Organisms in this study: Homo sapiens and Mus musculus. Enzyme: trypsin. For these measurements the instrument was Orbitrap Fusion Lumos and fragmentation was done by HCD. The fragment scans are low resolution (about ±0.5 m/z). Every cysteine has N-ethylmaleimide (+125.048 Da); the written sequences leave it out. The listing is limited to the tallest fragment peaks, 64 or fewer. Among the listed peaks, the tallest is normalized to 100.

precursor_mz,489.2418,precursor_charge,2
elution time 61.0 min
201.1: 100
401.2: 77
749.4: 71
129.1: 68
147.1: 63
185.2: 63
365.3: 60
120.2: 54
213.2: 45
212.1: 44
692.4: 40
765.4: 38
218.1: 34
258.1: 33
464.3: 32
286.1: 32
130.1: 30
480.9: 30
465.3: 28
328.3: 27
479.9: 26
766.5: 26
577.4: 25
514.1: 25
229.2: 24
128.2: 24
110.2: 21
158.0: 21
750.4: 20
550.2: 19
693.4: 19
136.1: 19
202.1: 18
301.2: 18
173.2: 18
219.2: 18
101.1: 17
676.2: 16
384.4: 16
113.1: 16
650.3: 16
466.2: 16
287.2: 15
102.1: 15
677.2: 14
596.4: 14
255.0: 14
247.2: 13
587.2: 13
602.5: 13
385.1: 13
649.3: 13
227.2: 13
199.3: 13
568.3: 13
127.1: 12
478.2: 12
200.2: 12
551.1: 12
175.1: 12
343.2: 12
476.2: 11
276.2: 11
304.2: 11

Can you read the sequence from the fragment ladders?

Neutral mass 976.469 Da (precursor m/z 489.2418, 2+).

y-ion series, C-terminus onward, starting at 19.018 (water plus a proton):
y1 147.1: +128.1 = K/Q
y2 218.1: +71.0 = A
y3 365.3: +147.2 = F
y4 464.3: +99.0 = V
y5 577.4: +113.1 = L/I
y6 692.4: +115.0 = D
y7 749.4: +57.0 = G
Difference between MH+ and the last y ion: 228.1 = C(+125.05)

b series, N-terminal residue first, counted from a proton (1.007):
b2 286.1: +285.1 = a gap that could be C(+125.05) + G, or E + R, or V + W
b3 401.2: +115.1 = D
b4 514.1: +112.9 = L/I

So the match is CGDLVFAK, and its mass works out to 976.469 Da. The ladders do not distinguish L from I or K from Q.

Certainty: high, 99%
Fragment matches:
- immonium F, 120.2
- y(1)-18, 129.1
- y(1), 147.1
- a(1), 201.1
- y(2), 218.1
- a(2), 258.1
- b(2), 286.1
- y(3), 365.3
- b(3), 401.2
- y(4), 464.3
- b(4), 514.1
- y(5), 577.4
- y(6), 692.4
- y(6) M+1, 693.4
- y(7), 749.4
- y(7) M+1, 750.4